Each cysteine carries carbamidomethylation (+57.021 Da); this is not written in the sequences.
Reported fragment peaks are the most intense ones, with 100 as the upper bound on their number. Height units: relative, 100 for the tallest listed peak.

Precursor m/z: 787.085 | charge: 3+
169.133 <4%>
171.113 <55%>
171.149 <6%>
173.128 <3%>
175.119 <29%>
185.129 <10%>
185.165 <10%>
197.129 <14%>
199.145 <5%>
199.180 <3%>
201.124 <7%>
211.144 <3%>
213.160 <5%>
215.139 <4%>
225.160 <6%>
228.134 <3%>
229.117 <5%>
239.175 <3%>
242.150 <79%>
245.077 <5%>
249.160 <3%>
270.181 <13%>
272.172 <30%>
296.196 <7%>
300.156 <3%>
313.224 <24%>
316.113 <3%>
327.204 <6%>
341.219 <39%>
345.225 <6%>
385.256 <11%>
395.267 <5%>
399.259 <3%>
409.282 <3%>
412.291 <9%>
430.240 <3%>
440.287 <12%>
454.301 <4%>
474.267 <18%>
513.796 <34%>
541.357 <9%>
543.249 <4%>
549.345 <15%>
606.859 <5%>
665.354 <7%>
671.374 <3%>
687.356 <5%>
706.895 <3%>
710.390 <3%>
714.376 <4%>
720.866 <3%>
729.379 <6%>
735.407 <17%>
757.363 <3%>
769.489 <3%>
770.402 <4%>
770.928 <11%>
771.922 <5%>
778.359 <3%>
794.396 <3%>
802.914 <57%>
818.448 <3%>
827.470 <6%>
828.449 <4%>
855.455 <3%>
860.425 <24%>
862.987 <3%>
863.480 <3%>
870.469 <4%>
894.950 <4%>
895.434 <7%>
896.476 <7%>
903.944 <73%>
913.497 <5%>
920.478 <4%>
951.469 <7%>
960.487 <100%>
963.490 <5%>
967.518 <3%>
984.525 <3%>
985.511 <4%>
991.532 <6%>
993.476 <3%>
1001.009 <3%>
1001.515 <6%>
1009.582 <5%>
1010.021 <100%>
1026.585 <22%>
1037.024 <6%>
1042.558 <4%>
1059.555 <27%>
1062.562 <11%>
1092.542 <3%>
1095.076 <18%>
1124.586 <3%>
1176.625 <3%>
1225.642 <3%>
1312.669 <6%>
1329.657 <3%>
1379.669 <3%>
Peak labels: 175.12 y1 +R | 385.26 y3 +PL | 541.36 y4 +R | 913.50 y7 +GWE | 1026.59 y8 +L | 513.80 y8^2 | 665.35 y11^2 +STD | 729.38 y12^2 +Q | 802.91 y13^2 +F | 860.43 y14^2 +D | 903.94 y15^2 +S | 960.49 y16^2 +I | 1010.02 y17^2 +V | 1059.56 y18^2 +V | 1095.08 y19^2 +A | 171.11 b2 +GL | 242.15 b3 +A | 341.22 b4 +V | 440.29 b5 +V | 896.48 y7-NH3 | 1124.59 y9-NH3 | 1225.64 y10-NH3 | 1312.67 y11-NH3 | 720.87 y12-NH3^2 | 794.40 y13-NH3^2 | 895.43 y15-NH3^2 | 1001.01 y17-H2O^2 | 1001.52 y17-NH3^2 | 313.22 a4 | 412.29 a5 | 171.15 int(VV-CO) | 173.13 int(IS-CO) | 185.13 int(LA) | 185.17 int(VI-CO) | 199.15 int(VV) | 201.12 int(IS) | 211.14 int(PL) | 213.16 int(VI) | 229.12 int(DL) | 270.18 int(AVV) | 399.26 int(VVIS)
Interpretation: GLAVVISDFQSTDLGWERPLR
Posterior probability: 0.99
PTMs: none | Molecular formula: C106H167N29O32 | Theoretical neutral mass: 2358.2332 Da | Matched intensity: 73% | Protein match: DUF58 domain-containing protein (FRAAL2158, Q0RNS9) | Protein positions: 196-216 | Protein's organism: Frankia alni | Residues the ladder does not order: G1-L2, S11-D13, G15-E17, P19-L20

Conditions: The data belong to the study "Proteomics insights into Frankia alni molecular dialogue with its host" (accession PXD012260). The sample material stems from Frankia alni ACN14a. The sample was digested using trypsin. Acquired on Q Exactive.